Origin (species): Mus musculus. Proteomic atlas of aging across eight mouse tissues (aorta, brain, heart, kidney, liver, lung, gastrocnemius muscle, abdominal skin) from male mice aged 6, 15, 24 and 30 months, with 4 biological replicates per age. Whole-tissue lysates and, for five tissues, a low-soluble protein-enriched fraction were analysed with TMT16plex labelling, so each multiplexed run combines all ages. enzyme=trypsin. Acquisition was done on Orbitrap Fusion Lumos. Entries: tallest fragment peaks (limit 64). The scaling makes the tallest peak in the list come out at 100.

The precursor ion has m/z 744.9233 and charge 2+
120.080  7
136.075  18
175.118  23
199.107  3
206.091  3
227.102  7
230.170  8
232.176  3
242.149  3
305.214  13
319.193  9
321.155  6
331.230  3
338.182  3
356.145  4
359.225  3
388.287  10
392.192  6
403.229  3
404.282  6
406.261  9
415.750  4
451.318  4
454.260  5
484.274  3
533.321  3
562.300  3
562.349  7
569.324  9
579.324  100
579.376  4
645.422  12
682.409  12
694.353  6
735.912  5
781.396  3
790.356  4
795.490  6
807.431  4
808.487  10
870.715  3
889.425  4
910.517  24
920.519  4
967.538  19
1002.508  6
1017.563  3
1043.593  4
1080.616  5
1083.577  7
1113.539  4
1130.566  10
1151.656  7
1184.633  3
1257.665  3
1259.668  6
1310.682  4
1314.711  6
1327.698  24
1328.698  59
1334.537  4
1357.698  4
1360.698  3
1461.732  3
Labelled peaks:
y1	175.118
y2	338.182
y5	579.324
y6	694.353
y7	807.431
y8	920.519
y9	1083.577
b1	406.261
b2	569.324
b3	682.409
b4	795.490
b5	910.517
b6	967.538
b7	1080.616
b8	1151.656
b9	1314.711
y2-NH3	321.155
y3-NH3	392.192
y5-NH3	562.300
precursor-H2O 2+	735.912
int. GIA	242.149
immonium Y	136.075
cleaved tag	305.214
Top hit: [TMTpro]-TYLLDGIAYR
Certainty: 0.99
Modified residues: a TMTpro tag on the N-terminus
Calculated mass: 1487.8309 Da
Precursor error: +0.8 ppm
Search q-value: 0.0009
Species: Mus musculus
Precursor neutral mass: 1487.832 Da